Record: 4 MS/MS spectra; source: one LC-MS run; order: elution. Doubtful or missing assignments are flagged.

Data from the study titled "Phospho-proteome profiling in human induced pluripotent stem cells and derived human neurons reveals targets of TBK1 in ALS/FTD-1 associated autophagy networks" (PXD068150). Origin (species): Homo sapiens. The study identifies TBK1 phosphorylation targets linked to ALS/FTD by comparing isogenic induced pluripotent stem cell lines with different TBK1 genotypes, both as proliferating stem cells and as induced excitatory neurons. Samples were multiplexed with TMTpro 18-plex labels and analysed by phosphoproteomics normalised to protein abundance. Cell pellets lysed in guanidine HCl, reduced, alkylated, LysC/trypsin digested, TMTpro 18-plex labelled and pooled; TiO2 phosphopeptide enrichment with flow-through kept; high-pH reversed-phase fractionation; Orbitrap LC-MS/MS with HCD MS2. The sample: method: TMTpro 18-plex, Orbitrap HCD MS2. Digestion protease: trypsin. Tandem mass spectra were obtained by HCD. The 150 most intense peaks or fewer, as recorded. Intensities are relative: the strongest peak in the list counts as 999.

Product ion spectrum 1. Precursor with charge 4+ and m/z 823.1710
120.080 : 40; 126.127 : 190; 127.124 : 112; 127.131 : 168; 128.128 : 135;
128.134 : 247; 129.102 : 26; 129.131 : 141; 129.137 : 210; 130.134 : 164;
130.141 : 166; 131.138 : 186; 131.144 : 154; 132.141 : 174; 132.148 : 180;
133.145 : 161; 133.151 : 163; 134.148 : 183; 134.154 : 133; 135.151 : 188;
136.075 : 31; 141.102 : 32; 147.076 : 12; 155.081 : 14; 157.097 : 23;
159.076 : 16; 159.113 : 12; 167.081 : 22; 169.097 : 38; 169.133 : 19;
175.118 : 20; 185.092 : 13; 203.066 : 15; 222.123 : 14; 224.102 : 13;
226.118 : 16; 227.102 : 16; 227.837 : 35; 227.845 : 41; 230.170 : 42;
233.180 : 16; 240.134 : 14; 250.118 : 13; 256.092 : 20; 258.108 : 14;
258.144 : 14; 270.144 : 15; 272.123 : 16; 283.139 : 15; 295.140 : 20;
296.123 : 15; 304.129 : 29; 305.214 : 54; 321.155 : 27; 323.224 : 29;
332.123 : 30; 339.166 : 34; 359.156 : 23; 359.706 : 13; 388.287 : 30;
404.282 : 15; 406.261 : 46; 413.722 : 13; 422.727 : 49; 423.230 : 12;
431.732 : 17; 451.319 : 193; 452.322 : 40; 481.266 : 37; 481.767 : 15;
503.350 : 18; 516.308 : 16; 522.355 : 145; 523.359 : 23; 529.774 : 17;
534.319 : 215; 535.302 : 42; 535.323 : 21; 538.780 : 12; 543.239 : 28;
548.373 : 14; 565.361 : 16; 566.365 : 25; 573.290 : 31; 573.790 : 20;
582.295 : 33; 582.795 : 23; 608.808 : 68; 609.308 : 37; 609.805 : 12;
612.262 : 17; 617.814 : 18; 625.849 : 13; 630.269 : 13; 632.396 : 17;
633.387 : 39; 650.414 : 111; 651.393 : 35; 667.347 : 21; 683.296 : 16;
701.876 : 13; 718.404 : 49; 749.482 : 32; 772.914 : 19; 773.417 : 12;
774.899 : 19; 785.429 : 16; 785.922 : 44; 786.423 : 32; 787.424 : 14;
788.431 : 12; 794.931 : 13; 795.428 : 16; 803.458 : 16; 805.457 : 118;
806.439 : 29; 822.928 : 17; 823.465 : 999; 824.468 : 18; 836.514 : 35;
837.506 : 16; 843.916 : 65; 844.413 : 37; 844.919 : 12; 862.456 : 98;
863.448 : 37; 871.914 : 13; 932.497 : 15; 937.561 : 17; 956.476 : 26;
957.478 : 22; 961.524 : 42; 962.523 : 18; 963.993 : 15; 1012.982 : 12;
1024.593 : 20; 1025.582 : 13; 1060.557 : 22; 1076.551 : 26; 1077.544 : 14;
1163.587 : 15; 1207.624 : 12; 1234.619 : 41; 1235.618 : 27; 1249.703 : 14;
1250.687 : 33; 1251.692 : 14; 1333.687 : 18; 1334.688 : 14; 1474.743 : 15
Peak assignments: y1 +K[TMTpro] at 451.319, y2 +A at 522.355, y3 +Q at 650.414, y4 +V at 749.482, y5 +S at 836.514, y6 +T at 937.561, y7 +S at 1024.593, y9 +PQ at 1249.703, b1 +[TMTpro]-T at 406.261, b2 +Q at 534.319, b4 +PS at 718.404, b6 +SG at 862.456, b7 +V at 961.524, b8 +D at 1076.551, b9 +S at 1163.587, b10 +A at 1234.619, b11 +V at 1333.687, y3-NH3 at 633.387, b2-H2O at 516.308, b13-NH3 at 1474.743, internal SAV-H2O at 240.134, internal SAV at 258.144, internal PAT at 270.144, internal PSS at 272.123, internal SGVD at 359.156, internal PSSGVD at 543.239, tag ion at 305.214, tag reporter at 126.127, tag reporter at 127.124, tag reporter at 127.131, tag reporter at 128.128, tag reporter at 128.134, tag reporter at 129.131, tag reporter at 129.137, tag reporter at 130.134, tag reporter at 130.141, tag reporter at 131.138, tag reporter at 131.144, tag reporter at 132.141, tag reporter at 132.148, tag reporter at 133.145, tag reporter at 133.151, tag reporter at 134.148, tag reporter at 134.154, tag reporter at 135.151, y1 M+1 at 452.322, y2 M+1 at 523.359, b2 M+1 at 535.323, b7 M+1 at 962.523, b10 M+1 at 1235.618, b11 M+1 at 1334.688
Proposed peptides:
* [TMTpro]-TQPSSGVDSAVGTLPATS[Phospho]PQSTSVQAK[TMTpro], medium
* [TMTpro]-TQPSSGVDSAVGT[Phospho]LPATSPQSTSVQAK[TMTpro], very low
* [TMTpro]-TQPSSGVDSAVGTLPAT[Phospho]SPQSTSVQAK[TMTpro], very low
Same sequence; the site is what is uncertain.
Source protein: Treacle protein (TCOF1, Q13428) | Organism: Homo sapiens

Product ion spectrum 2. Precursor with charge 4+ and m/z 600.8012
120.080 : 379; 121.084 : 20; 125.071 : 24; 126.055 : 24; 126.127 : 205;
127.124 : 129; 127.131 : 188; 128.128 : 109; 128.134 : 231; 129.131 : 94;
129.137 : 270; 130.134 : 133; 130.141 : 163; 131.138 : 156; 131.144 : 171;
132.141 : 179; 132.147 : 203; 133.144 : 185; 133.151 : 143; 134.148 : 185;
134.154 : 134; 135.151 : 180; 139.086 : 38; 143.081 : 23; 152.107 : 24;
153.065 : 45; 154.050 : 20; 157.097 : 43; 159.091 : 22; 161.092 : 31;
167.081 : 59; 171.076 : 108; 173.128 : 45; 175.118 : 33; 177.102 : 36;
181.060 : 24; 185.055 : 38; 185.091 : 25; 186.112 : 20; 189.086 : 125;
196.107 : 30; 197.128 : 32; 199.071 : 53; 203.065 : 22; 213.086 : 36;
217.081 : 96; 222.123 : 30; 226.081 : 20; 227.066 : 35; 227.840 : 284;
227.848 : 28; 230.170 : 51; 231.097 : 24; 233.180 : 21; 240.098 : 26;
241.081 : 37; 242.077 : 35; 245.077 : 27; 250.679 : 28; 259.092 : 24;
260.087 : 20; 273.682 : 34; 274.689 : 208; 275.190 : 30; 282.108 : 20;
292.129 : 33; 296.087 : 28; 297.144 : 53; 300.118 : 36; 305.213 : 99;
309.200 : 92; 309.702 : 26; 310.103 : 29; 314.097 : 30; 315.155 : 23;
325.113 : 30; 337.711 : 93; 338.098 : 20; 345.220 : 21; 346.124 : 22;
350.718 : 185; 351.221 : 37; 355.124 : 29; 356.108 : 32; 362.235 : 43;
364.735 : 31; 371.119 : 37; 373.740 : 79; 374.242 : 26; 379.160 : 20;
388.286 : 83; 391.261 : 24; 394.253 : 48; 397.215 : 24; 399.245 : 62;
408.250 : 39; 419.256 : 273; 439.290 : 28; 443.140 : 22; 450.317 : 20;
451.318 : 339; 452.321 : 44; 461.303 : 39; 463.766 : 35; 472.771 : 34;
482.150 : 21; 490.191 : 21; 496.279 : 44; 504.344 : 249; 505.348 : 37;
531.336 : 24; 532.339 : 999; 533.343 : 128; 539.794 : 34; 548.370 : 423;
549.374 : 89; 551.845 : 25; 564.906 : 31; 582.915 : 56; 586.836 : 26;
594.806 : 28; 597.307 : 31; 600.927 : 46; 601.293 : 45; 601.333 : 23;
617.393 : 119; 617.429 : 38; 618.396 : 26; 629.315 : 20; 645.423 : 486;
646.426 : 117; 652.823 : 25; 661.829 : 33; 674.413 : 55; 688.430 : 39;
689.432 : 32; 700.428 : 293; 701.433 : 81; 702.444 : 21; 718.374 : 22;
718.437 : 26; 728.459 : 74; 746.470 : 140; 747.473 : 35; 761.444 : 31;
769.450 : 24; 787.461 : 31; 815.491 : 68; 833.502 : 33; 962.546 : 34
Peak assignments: y1 +K[TMTpro] at 451.318, y2 +P at 548.370, y2++ at 274.689, b1 +[TMTpro]-G at 362.235, b2 +G at 419.256, b3 +L at 532.339, b4 +L at 645.423, b5 +T at 746.470, b6 +S at 833.502, b7 +E at 962.546, y3-H3PO4 at 617.393, y3-H3PO4++ at 309.200, y4-H3PO4 at 718.437, b5-H2O at 728.459, b6-H2O at 815.491, a2 at 391.261, a3 at 504.344, a4 at 617.429, internal TS-CO at 161.092, internal TS-H2O at 171.076, internal DS-H2O at 185.055, internal TS at 189.086, internal SE-H2O at 199.071, internal DS at 203.065, internal SE at 217.081, internal ED-H2O at 227.066, internal EE-CO at 231.097, internal EE-H2O at 241.081, internal DSG-H2O at 242.077, internal ED at 245.077, internal EE at 259.092, internal DSG at 260.087, internal SGF at 292.129, internal SEE at 346.124, internal SGFS at 379.160, Imm-F at 120.080, tag ion at 305.213, tag reporter at 126.127, tag reporter at 127.124, tag reporter at 127.131, tag reporter at 128.128, tag reporter at 128.134, tag reporter at 129.131, tag reporter at 129.137, tag reporter at 130.134, tag reporter at 130.141, tag reporter at 131.138, tag reporter at 131.144, tag reporter at 132.141, tag reporter at 132.147, tag reporter at 133.144, tag reporter at 133.151, tag reporter at 134.148, tag reporter at 134.154, tag reporter at 135.151, Imm-F M+1 at 121.084, y2++ M+1 at 275.190, y3-H3PO4++ M+1 at 309.702, y1 M+1 at 452.321, a3 M+1 at 505.348, b3 M+1 at 533.343, y2 M+1 at 549.374, y3-H3PO4 M+1 at 618.396, b4 M+1 at 646.426, b5 M+1 at 747.473
Proposed peptides:
* [TMTpro]-GGLLTSEEDSGFSTS[Phospho]PK[TMTpro], fairly high
Modified residues: a TMTpro tag on the N-terminus, phosphorylation on S15 and a TMTpro tag on K17 | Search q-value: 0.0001 | Source protein: Zinc finger protein 148 (ZNF148, Q9UQR1) | Organism: Homo sapiens | Order taken from the database: E8-S15

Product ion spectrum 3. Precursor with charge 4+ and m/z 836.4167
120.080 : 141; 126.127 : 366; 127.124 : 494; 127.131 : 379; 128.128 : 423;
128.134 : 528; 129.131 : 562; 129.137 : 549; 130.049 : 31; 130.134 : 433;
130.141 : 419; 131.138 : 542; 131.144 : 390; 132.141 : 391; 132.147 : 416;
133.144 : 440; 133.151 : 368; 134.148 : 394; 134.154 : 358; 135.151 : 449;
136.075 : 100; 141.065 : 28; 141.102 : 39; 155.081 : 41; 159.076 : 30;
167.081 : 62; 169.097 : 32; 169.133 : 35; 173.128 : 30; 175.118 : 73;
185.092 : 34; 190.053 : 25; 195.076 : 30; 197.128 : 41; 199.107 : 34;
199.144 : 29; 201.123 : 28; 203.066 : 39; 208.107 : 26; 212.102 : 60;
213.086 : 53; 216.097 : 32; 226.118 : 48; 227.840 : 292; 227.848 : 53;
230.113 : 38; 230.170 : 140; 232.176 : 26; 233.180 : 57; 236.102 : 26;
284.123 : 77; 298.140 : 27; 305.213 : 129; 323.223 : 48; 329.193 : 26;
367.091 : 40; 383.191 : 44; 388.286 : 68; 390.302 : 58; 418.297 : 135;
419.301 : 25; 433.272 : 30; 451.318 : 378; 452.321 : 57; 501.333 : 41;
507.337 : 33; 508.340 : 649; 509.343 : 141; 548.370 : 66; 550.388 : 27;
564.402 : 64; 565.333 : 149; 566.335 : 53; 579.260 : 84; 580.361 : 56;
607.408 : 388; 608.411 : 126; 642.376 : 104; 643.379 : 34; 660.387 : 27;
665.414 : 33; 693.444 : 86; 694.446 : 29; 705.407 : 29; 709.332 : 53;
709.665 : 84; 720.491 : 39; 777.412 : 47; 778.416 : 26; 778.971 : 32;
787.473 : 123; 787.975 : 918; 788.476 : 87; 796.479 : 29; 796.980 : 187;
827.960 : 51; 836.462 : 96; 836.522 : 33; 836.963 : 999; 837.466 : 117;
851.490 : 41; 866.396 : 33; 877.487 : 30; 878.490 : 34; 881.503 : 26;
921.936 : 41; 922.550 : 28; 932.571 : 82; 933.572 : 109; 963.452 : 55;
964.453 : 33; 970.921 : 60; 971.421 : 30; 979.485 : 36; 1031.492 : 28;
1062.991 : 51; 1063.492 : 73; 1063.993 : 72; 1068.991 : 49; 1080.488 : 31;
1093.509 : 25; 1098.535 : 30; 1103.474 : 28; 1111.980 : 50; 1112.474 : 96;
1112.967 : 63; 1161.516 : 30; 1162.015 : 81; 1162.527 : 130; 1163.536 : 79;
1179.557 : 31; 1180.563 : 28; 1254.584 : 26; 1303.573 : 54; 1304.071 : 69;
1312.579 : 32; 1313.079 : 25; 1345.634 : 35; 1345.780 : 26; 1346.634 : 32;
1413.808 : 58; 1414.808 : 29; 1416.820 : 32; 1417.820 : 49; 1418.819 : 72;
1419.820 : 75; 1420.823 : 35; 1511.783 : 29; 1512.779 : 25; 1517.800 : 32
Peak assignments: y1 +K[TMTpro] at 451.318, y2 +G at 508.340, y3 +V at 607.408, y4 +L at 720.491, y6 +DS at 922.550, b1 +[TMTpro]-I at 418.297, b2 +M[Oxidation] at 565.333, b4 +PD at 777.412, b7 +SND at 1093.509, b17++ at 1111.980, b18++ +V at 1161.516, b2-CH4SO at 501.333, b8-H3PO4 at 1162.527, b17-H3PO4++ at 1062.991, b17-NH3++ at 1103.474, b21-NH3++ at 1303.573, a1 at 390.302, internal EPG at 284.123, internal PAE at 298.140, internal PGEV at 383.191, tag ion at 305.213, tag reporter at 126.127, tag reporter at 127.124, tag reporter at 127.131, tag reporter at 128.128, tag reporter at 128.134, tag reporter at 129.131, tag reporter at 129.137, tag reporter at 130.134, tag reporter at 130.141, tag reporter at 131.138, tag reporter at 131.144, tag reporter at 132.141, tag reporter at 132.147, tag reporter at 133.144, tag reporter at 133.151, tag reporter at 134.148, tag reporter at 134.154, tag reporter at 135.151, b1 M+1 at 419.301, y1 M+1 at 452.321, y2 M+1 at 509.343, b2 M+1 at 566.335, y3 M+1 at 608.411, b4 M+1 at 778.416, b17-H3PO4++ M+1 at 1063.492, b17-H3PO4++ M+2 at 1063.993, b17++ M+1 at 1112.474, b17++ M+2 at 1112.967, b18++ M+1 at 1162.015, b8-H3PO4 M+1 at 1163.536, b21-NH3++ M+1 at 1304.071
Proposed peptides:
* [TMTpro]-IM[Oxidation]PDSNDS[Phospho]PPAEREPGEVVDSLVGK[TMTpro], medium
* [TMTpro]-IM[Oxidation]PDS[Phospho]NDSPPAEREPGEVVDSLVGK[TMTpro], very low
Same sequence; the site is what is uncertain.
Source protein: Spindlin-1 (SPIN1, Q9Y657) | Organism: Homo sapiens

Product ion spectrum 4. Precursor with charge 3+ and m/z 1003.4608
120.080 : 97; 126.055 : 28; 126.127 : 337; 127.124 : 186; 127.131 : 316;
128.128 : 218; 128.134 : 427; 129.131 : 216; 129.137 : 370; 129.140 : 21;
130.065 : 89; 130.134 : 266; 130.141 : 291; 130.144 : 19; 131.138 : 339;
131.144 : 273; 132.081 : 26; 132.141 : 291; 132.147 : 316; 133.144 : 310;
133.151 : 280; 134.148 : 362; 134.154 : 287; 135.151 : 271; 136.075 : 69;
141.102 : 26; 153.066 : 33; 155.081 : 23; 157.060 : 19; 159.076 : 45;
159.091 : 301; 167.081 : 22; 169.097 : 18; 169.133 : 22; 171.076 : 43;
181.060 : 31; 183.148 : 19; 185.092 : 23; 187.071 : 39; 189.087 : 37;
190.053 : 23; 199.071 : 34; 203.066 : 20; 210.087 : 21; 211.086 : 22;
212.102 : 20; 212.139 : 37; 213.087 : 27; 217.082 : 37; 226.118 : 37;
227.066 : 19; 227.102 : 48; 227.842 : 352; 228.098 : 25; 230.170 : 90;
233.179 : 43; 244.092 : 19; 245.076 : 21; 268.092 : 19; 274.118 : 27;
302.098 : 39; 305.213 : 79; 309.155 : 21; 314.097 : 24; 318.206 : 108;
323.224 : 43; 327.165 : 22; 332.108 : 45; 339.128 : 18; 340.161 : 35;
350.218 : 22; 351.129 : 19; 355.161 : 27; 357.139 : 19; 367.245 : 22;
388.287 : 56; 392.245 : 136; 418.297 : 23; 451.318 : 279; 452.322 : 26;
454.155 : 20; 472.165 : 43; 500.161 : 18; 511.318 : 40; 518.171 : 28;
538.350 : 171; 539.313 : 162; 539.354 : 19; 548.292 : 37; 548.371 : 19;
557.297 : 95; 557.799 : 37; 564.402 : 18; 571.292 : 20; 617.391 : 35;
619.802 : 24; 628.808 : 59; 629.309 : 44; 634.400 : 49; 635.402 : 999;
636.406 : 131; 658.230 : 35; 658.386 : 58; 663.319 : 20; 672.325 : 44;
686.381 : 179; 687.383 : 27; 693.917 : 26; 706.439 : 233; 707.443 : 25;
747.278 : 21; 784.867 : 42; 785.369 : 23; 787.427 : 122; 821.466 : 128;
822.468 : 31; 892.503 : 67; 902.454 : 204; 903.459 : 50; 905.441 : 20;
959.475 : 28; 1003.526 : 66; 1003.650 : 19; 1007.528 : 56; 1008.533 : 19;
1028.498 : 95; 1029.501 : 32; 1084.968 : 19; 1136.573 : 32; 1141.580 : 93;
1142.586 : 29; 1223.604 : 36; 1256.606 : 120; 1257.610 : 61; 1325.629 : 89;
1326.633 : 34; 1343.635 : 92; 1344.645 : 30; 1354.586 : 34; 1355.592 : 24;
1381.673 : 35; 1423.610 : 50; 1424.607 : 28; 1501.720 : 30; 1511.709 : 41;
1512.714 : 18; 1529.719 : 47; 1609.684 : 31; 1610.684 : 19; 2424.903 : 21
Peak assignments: y1 +K[TMTpro] at 451.318, y2 +S at 538.350, y3 +P at 635.402, y3++ at 318.206, y4 +A at 706.439, y5 +D at 821.466, y6 +A at 892.503, y7 +D at 1007.528, y8 +E at 1136.573, y9 +S at 1223.604, y11 +GT at 1381.673, b1 +[TMTpro]-S at 392.245, b2 +F at 539.313, b3 +F at 686.381, b4 +T at 787.427, b5 +D at 902.454, b6 +G at 959.475, b9 +S[Phospho]LD at 1354.586, y3-H2O at 617.391, b7-H3PO4 at 1028.498, b8-H3PO4 at 1141.580, b9-H3PO4 at 1256.606, b10-H3PO4 at 1343.635, b10-H2O at 1423.610, b11-H3PO4 at 1529.719, b11-H2O at 1609.684, a2 at 511.318, a3 at 658.386, internal AP-CO at 141.102, internal GT at 159.076, internal PS-H2O at 167.081, internal AP at 169.097, internal TS-H2O at 171.076, internal PS at 185.092, internal DA at 187.071, internal TS at 189.087, internal TD-H2O at 199.071, internal DS at 203.066, internal TD at 217.082, internal ED-H2O at 227.066, internal ED at 245.076, internal SW at 274.118, internal DAD at 302.098, internal SED-H2O at 314.097, internal SED at 332.108, internal ADAP at 355.161, Imm-F at 120.080, Imm-W at 159.091, tag ion at 305.213, tag reporter at 126.127, tag reporter at 127.124, tag reporter at 127.131, tag reporter at 128.128, tag reporter at 128.134, tag reporter at 129.131, tag reporter at 129.137, tag reporter at 129.140, tag reporter at 130.134, tag reporter at 130.141, tag reporter at 130.144, tag reporter at 131.138, tag reporter at 131.144, tag reporter at 132.141, tag reporter at 132.147, tag reporter at 133.144, tag reporter at 133.151, tag reporter at 134.148, tag reporter at 134.154, tag reporter at 135.151, y1 M+1 at 452.322, y2 M+1 at 539.354, y3 M+1 at 636.406, b3 M+1 at 687.383, y4 M+1 at 707.443, y5 M+1 at 822.468, b5 M+1 at 903.459, y7 M+1 at 1008.533, b7-H3PO4 M+1 at 1029.501, b8-H3PO4 M+1 at 1142.586, b9-H3PO4 M+1 at 1257.610, b10-H3PO4 M+1 at 1344.645, b9 M+1 at 1355.592, b10-H2O M+1 at 1424.607, b11-H2O M+1 at 1610.684
Proposed peptides:
* [TMTpro]-SFFTDGS[Phospho]LDSWGTSEDADAPSK[TMTpro], high
Modified residues: a TMTpro tag on the N-terminus, phosphorylation on S7 and a TMTpro tag on K22 | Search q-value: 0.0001 | Source protein: Rho GTPase-activating protein 23 (ARHGAP23, Q9P227) | Organism: Homo sapiens | Order taken from the database: S7-D9, S10-W11, G12-T13